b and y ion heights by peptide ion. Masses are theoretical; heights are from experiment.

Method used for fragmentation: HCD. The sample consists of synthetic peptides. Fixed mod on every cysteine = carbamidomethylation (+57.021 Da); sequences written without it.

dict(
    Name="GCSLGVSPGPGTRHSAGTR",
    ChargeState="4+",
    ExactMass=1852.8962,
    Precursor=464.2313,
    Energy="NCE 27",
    data=[(218.059,16,"b2"),(305.091,6,"b3"),(347.185,17,"y10+++"),(366.192,6,"y11+++"),(398.543,66,"y12+++"),(427.553,36,"y13+++"),(460.576,2,"y14+++"),(471.747,6,"y9++"),(475.197,2,"b5"),(479.583,8,"y15+++"),(491.257,1,"y5"),(517.278,5,"y16+++"),(520.273,34,"y10++"),(546.289,4,"y17+++"),(548.784,38,"y11++"),(574.265,3,"b6"),(597.310,100,"y12++"),(640.826,68,"y13++"),(690.361,8,"y14++"),(718.871,65,"y15++")]
)

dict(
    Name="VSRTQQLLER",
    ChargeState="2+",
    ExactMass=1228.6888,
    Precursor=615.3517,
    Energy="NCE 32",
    data=[(175.119,100,"y1"),(187.108,7,"b2"),(304.162,9,"y2"),(343.209,9,"b3"),(407.233,6,"b7++"),(417.246,21,"y3"),(530.330,12,"y4"),(700.374,13,"b6"),(786.447,10,"y6"),(813.458,29,"b7"),(887.495,42,"y7"),(926.542,27,"b8"),(1055.584,57,"b9")]
)

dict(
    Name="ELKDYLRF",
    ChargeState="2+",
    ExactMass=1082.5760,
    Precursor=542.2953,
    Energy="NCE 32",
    data=[(166.086,27,"y1"),(243.134,3,"b2"),(322.187,9,"y2"),(421.232,34,"y6++"),(435.271,12,"y3"),(459.756,32,"b7++"),(477.774,11,"y7++"),(598.335,40,"y4"),(713.362,100,"y5"),(841.457,46,"y6")]
)

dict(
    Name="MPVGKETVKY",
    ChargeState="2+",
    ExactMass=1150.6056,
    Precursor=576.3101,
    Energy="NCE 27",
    data=[(182.081,6,"y1"),(229.101,10,"b2"),(310.176,22,"y2"),(328.169,20,"b3"),(385.190,2,"b4"),(409.245,2,"y3"),(412.729,2,"y7++"),(462.263,9,"y8++"),(485.773,48,"b9++"),(510.292,3,"y4"),(510.790,100,"y9++"),(513.285,4,"b5"),(639.335,4,"y5"),(642.328,3,"b6"),(767.430,3,"y6"),(824.451,33,"y7"),(842.444,24,"b8"),(923.520,21,"y8"),(970.539,2,"b9"),(1020.572,25,"y9")]
)

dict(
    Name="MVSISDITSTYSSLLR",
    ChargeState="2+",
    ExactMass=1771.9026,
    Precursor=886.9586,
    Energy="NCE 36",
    data=[(175.119,28,"y1"),(231.116,54,"b2"),(288.203,6,"y2"),(318.148,47,"b3"),(401.287,4,"y3"),(488.319,8,"y4"),(518.264,1,"b5"),(575.351,16,"y5"),(633.291,4,"b6"),(738.414,19,"y6"),(839.462,19,"y7"),(926.494,53,"y8"),(1027.542,100,"y9"),(1140.626,47,"y10"),(1255.653,32,"y11"),(1342.685,73,"y12"),(1455.769,10,"y13"),(1542.801,18,"y14")]
)

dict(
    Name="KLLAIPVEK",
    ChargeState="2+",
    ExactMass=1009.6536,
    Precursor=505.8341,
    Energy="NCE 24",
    data=[(147.113,11,"y1"),(242.186,21,"b2"),(276.155,7,"y2"),(318.726,2,"b6++"),(355.270,10,"b3"),(426.307,6,"b4"),(441.787,2,"y8++"),(472.277,36,"y4"),(539.392,18,"b5"),(585.361,14,"y5"),(656.398,34,"y6"),(735.513,9,"b7"),(769.482,100,"y7"),(864.555,13,"b8"),(882.566,73,"y8")]
)

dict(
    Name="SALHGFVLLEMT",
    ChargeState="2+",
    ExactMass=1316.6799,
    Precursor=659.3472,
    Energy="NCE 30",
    data=[(120.066,33,"y1"),(251.106,59,"y2"),(409.219,15,"b4"),(413.235,10,"b8++"),(466.241,11,"b5"),(469.777,9,"b9++"),(613.309,21,"b6"),(712.378,56,"b7"),(825.462,87,"b8"),(938.546,56,"b9"),(1067.588,100,"b10"),(1198.629,13,"b11")]
)

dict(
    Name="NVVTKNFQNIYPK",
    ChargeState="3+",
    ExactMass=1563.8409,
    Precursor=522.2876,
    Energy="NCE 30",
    data=[(147.113,20,"y1"),(214.119,50,"b2"),(244.166,95,"y2"),(313.187,7,"b3"),(407.229,32,"y3"),(520.313,5,"y4"),(576.314,41,"y9++"),(626.838,73,"y10++"),(634.356,23,"y5"),(676.372,100,"y11++"),(725.906,7,"y12++"),(762.414,9,"y6"),(803.441,2,"b7"),(909.483,23,"y7"),(1023.526,41,"y8"),(1151.621,9,"y9")]
)

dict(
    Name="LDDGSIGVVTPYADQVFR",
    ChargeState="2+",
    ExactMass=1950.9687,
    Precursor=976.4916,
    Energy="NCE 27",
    data=[(175.119,6,"y1"),(322.187,6,"y2"),(344.145,3,"b3"),(401.167,3,"b4"),(488.199,10,"b5"),(549.314,10,"y4"),(601.283,9,"b6"),(658.304,7,"b7"),(664.341,6,"y5"),(732.896,3,"y13++"),(735.378,6,"y6"),(757.373,16,"b8"),(856.441,9,"b9"),(862.436,3,"y16++"),(898.442,4,"y7"),(957.489,6,"b10"),(995.495,94,"y8"),(1096.542,96,"y9"),(1195.611,100,"y10"),(1288.642,3,"b13"),(1294.679,21,"y11"),(1351.700,97,"y12"),(1464.785,16,"y13")]
)